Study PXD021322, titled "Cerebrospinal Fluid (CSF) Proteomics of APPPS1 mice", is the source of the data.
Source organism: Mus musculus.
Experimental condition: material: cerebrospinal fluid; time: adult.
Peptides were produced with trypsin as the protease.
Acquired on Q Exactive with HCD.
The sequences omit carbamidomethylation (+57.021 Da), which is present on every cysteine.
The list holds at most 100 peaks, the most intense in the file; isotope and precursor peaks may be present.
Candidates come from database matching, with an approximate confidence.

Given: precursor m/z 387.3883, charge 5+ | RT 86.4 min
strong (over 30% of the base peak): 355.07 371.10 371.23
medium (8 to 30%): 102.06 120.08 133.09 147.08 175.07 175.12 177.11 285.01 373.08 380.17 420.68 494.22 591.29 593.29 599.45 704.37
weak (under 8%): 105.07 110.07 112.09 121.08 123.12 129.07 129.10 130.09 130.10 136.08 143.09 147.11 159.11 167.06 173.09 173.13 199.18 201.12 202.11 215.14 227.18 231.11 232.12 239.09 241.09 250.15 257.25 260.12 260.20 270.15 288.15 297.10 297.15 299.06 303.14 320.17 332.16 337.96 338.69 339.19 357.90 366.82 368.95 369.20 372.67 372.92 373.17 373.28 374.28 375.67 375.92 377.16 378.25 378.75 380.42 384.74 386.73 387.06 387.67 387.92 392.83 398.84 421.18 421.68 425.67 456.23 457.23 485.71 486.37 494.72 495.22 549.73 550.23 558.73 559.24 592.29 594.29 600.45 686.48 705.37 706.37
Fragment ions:
175.12 y1 +R
369.20 y3 +GH
456.23 y4 +S
593.29 y5 +H
297.15 y5^2+
377.16 y6^2+ +C
420.68 y7^2+ +S
494.22 y8^2+ +F
558.73 y9^2+ +E
320.17 b2 +YR
591.29 b5 +VGD
704.37 b6 +L
549.73 y9-18^2+
303.14 b2-17
102.06 immonium E
110.07 immonium H
112.09 immonium R-17
120.08 immonium F
136.08 immonium Y
121.08 immonium F M+1
421.18 y7^2+ M+1
421.68 y7^2+ M+2
494.72 y8^2+ M+1
495.22 y8^2+ M+2
550.23 y9-18^2+ M+1
559.24 y9^2+ M+1
592.29 b5 M+1
594.29 y5 M+1
705.37 b6 M+1
706.37 b6 M+2
Top candidate: YRVGDLLEFSCHSGHR
ID confidence: firm, 99%
Modifications: only the fixed ones; Elemental formula: C83H125N27O25S; Error: -0.5 ppm; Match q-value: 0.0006; From protein: Complement factor H (Cfh, P06909); Protein's organism: Mus musculus; Order taken from the database: Y1-R2, V3-D5, G14-H15